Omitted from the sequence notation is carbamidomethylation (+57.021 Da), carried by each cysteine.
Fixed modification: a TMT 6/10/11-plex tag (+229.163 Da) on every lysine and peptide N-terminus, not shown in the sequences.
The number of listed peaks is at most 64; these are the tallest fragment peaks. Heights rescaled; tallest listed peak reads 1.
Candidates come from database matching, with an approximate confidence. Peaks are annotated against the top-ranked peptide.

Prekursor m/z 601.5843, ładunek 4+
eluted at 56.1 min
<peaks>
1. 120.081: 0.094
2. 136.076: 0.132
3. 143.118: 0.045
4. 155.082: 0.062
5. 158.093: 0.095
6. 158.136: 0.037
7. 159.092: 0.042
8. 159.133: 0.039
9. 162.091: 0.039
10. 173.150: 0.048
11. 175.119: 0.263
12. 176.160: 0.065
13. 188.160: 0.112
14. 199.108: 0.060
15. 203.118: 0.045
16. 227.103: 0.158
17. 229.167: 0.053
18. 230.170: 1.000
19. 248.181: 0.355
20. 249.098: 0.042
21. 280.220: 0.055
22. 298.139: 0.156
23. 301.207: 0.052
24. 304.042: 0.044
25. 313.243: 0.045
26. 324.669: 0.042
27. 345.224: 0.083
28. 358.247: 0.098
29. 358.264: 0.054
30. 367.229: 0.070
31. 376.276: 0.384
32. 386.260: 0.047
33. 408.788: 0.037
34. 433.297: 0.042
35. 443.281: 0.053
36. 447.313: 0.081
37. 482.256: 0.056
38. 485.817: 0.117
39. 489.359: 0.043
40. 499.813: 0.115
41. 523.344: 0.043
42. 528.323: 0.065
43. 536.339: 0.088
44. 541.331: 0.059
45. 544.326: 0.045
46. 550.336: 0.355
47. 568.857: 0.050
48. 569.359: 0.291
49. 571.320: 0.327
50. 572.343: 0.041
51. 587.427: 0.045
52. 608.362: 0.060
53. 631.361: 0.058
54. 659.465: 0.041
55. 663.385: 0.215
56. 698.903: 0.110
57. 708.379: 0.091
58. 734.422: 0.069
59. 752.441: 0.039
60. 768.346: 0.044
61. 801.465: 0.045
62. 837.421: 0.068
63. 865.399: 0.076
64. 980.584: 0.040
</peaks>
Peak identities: 175.119 = y1, 345.224 = y3, 571.320 = y5, 708.379 = y6, 837.421 = y7, 587.427 = b1, 358.247 = b3^2+, 499.813 = b5^2+, 550.336 = b6^2+, 663.385 = b8^2+, 698.903 = b9^2+, 734.422 = b10^2+, 158.093 = y1-NH3, 541.331 = b6-H2O^2+, 298.139 = PEA internal, 159.092 = immonium W, 230.170 = intact tag
Proposed peptides:
1. KAGPWTPEAAVEHPEAVR 0.99
Modified residues: only the fixed ones
Elemental formula: C103[13C]8H173N27[15N]2O30
Monoisotopic mass: 2402.3112 Da
Mass error: -1.3 ppm
Matched intensity: 47%
Bond coverage: 12 of 17
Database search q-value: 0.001
Peptide ends: one end was not made by the enzyme
Residues the ladder does not order: A2-G3, P4-W5, P7-E8, P14-E15, A16-V17

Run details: The specimen is from Mus musculus. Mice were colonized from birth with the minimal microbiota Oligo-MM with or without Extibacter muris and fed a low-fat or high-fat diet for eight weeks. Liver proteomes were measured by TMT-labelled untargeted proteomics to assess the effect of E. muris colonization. Conditions of this sample: material: liver. The proteins were cleaved with trypsin. Instrument for these spectra: Q Exactive HF.